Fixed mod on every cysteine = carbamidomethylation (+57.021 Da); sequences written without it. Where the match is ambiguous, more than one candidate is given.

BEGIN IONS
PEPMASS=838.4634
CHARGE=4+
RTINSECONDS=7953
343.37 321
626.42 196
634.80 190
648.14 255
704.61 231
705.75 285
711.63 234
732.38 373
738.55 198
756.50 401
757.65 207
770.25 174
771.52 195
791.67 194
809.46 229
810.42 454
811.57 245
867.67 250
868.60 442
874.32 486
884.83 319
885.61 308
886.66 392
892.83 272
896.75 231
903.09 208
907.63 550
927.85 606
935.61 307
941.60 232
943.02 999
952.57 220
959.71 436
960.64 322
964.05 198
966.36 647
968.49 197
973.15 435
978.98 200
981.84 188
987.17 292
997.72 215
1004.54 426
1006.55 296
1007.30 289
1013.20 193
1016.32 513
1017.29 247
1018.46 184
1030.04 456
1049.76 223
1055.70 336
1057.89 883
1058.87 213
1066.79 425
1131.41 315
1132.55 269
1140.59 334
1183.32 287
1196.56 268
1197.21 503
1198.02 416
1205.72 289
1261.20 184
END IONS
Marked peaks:
- y26 3+, 966.36
- y25 3+, 927.85
- b18 2+, 1016.32
- y9, 959.71
- b19 2+, 1066.79
- y7, 732.38
- y9 13C, 960.64
- b3, 343.37
- b18-H2O 2+, 1007.30
- y17 2+, 892.83
- b11 2+, 648.14
- b19 3+, 711.63
- y9-H2O, 941.60
- b12 2+, 704.61
- y14 2+, 770.25
Top hit: DNLLDKVNRLIICGGMAFTFLKVLNGMKIG - 0.90
Formula: C150H252N40O40S3
Monoisotopic mass: 3349.8077 Da
Matched intensity: 26%
From protein: Phosphoglycerate kinase (pgk1, O60101)
Observed mass: 3349.824 Da

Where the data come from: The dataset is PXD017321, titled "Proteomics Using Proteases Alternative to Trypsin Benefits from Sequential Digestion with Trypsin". The sample analysed here came from Schizosaccharomyces pombe OY26. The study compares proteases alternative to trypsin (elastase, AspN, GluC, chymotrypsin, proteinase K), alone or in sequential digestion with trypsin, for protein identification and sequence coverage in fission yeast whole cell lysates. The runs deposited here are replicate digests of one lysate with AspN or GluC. The sample: strain: oy26; material: whole cell lysate; extract: in-gel digest with AspN. Peptides were generated by digestion with Asp-N. These are CID spectra acquired on LTQ Orbitrap Elite. The fragment scans are low resolution (about ±0.5 m/z).